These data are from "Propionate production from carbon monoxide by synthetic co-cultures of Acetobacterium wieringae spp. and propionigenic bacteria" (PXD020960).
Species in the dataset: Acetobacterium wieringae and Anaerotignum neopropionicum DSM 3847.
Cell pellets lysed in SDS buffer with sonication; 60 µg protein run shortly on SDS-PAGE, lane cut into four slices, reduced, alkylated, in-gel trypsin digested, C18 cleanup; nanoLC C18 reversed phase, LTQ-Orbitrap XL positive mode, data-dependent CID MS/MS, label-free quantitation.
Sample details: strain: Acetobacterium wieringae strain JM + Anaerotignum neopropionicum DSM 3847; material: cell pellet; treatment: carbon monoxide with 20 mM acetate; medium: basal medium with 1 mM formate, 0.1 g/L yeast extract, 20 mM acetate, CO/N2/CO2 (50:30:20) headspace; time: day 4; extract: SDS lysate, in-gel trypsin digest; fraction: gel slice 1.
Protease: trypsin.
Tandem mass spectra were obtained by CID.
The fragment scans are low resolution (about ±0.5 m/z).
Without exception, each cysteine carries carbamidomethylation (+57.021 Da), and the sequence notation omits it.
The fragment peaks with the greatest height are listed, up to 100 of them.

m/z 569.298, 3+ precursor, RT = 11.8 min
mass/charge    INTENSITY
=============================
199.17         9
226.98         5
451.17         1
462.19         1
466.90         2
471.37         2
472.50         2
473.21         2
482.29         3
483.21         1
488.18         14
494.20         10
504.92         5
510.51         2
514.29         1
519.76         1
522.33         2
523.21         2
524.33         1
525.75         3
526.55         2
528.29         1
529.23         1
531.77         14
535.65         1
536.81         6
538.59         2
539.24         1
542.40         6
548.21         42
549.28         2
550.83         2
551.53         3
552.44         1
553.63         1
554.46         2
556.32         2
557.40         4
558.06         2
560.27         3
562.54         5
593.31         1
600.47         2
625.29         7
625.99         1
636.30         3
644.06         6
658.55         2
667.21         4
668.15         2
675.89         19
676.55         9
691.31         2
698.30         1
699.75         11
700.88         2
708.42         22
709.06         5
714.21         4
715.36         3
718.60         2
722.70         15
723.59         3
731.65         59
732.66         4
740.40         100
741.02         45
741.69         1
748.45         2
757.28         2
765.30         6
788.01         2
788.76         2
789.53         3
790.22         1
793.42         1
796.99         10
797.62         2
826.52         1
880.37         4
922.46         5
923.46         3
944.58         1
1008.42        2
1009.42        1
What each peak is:
199.17 → a2
488.18 → y12-H2O+++
494.20 → y12+++
504.92 → y8++
531.77 → y13+++
625.29 → y10++
636.30 → y5
675.89 → y11++
731.65 → y12-H2O++
740.40 → y12++
765.30 → y6
796.99 → y13++
880.37 → y7
Top candidate: LIETIKKDENNNM[+15.9949]K
How sure: 99%
Intensity explained: 46% | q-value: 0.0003 | Protein: DNA-directed RNA polymerase subunit beta (rpoB, A0A1F2PEM3) | Organism: Acetobacterium wieringae